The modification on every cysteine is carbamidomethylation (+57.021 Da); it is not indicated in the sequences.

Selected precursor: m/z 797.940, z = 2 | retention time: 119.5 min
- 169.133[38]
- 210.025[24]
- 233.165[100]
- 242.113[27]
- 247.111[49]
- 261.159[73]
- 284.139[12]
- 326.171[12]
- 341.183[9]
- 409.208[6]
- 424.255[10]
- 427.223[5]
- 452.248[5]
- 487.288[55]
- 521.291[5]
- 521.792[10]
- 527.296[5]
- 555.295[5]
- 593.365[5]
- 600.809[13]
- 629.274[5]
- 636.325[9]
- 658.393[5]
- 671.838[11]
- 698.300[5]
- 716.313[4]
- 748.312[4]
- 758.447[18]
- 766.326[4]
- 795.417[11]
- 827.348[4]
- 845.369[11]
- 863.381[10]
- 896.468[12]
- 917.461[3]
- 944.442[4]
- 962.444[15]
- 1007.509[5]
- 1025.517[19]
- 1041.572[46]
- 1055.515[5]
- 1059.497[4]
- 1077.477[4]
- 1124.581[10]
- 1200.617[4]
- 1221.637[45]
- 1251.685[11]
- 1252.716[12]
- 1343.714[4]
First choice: FIIPVETSDSFVKL [99%]
Modified residues: none; Explained intensity: 38%; Cleavages seen: 7 of 13; Protein's organism: Salmo salar; Measured neutral mass: 1593.865 Da; Cleavage: one end was not made by the enzyme; Stretches of unproven order: F1-I2, S8-D9, S10-L14
Peaks accounted for: 593.365 (y5); 795.417 (y7 +SD); 896.468 (y8 +T); 1025.517 (y9 +E); 1124.581 (y10 +V); 1221.637 (y11 +P); 261.159 (b2 +FI); 1007.509 (y9-H2O); 233.165 (a2); 326.171 (internal-PVE); 629.274 (internal-PVETSD)

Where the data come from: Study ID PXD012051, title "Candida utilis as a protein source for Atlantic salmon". Source organism: Salmo salar. Experimental condition: material: blood plasma. Proteins were subjected to digestion with trypsin. The instrument was Q Exactive.